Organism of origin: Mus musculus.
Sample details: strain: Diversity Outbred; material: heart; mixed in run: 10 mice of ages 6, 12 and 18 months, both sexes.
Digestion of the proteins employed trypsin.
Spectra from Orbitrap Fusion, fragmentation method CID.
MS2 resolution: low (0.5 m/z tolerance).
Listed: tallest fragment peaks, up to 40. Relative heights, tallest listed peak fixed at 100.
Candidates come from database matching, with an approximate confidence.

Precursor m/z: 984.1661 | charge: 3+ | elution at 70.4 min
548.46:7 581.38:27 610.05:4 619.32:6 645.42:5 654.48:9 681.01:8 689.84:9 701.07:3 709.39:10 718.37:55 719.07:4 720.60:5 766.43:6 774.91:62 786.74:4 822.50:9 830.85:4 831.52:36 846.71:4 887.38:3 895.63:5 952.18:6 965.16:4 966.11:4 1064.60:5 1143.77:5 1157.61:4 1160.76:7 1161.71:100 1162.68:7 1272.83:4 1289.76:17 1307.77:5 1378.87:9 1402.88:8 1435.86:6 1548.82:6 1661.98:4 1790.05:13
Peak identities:
m/z 548.46: y3
m/z 720.60: y5
m/z 1161.71: y9
m/z 581.38: y9^2+
m/z 1289.76: y10
m/z 645.42: y10^2+
m/z 1402.88: y11
m/z 1160.76: y21^2+
m/z 846.71: b6
m/z 1307.77: b11
m/z 654.48: b11^2+
m/z 1378.87: b12
m/z 689.84: b12^2+
m/z 1435.86: b13
m/z 718.37: b13^2+
m/z 1548.82: b14
m/z 774.91: b14^2+
m/z 1661.98: b15
m/z 831.52: b15^2+
m/z 1790.05: b16
m/z 895.63: b16^2+
m/z 1143.77: y9-H2O
m/z 1272.83: y10-NH3
m/z 681.01: b12-H2O^2+
m/z 709.39: b13-H2O^2+
m/z 1157.61: b21-H2O^2+
m/z 822.50: y14^2+ or b15-H2O^2+
m/z 1162.68: y9 isotope
First choice: [TMT6plex]-VSTNSQM[Oxidation]AGDAAGLLQPSEQTAGDK[TMT6plex]
Match probability: 0.99
Mods: a TMT 6/10/11-plex tag on the N-terminus, oxidation on M7 and a TMT 6/10/11-plex tag on K25
Monoisotopic mass: 2949.4755 Da
Intensity explained: 89%
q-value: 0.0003
From protein: Perilipin-4 (Plin4, O88492)
Protein positions: 64-88
Measured neutral mass: 2949.476 Da
Stretches of unproven order: V1-N4, S5-Q6, M7-A11, P17-Q20, T21-A22, G23-K25